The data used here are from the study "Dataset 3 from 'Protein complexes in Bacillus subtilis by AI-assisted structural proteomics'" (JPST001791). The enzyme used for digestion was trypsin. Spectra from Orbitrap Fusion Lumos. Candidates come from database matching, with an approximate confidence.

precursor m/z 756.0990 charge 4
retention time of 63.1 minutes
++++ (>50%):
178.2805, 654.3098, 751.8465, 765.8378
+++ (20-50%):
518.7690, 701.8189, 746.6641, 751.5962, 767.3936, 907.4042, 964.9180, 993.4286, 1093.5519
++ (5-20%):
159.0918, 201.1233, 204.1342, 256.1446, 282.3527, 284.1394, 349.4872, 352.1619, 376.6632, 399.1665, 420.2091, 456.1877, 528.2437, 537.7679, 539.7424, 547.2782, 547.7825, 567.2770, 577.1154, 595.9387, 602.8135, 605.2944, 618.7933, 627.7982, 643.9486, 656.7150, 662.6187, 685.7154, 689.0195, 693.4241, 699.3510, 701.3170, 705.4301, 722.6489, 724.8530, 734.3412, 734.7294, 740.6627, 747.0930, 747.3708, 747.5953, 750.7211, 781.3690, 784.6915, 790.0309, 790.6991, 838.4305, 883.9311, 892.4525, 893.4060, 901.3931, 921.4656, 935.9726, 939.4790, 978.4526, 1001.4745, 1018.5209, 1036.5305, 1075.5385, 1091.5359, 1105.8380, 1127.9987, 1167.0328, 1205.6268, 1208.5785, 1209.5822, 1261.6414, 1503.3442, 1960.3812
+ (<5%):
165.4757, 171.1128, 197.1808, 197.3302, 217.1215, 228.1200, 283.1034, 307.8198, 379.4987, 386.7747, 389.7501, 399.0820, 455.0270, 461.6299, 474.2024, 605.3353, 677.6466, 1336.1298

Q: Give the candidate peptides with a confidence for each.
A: RAFYEYHSSLM[+15.9949]EPWDGPTAISFTDGK, very high

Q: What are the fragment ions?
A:
- b12++, 765.8378
- parent-NH3++++, 751.8465
- y6, 654.3098
- y7, 767.3936
- b16++, 993.4286
- y11, 1093.5519
- parent-H2O++++, 751.5962
- b15++, 964.9180
- b14++, 907.4042
- b11++ iso1, 701.8189
- y10++, 518.7690
- y8, 838.4305
- y10, 1036.5305
- int PWD, 399.1665
- b11++, 701.3170
- y5, 567.2770
- b10++, 627.7982
- y12 iso1, 1209.5822
- y9, 939.4790
- y12, 1208.5785
- y5++, 284.1394
- b19++, 1127.9987
- y2, 204.1342
- y11++ iso1, 547.7825
- y11++, 547.2782
- y10-H2O, 1018.5209
- y9-H2O, 921.4656
- b16+++, 662.6187
- int PWDG, 456.1877
- b20+++, 790.0309
- y11-H2O, 1075.5385
- y4, 420.2091
- int SL, 201.1233
- b8+++, 352.1619
- immonium W, 159.0918
- b10-H2O++, 618.7933

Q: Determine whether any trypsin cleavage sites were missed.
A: The peptide has 1, after R1.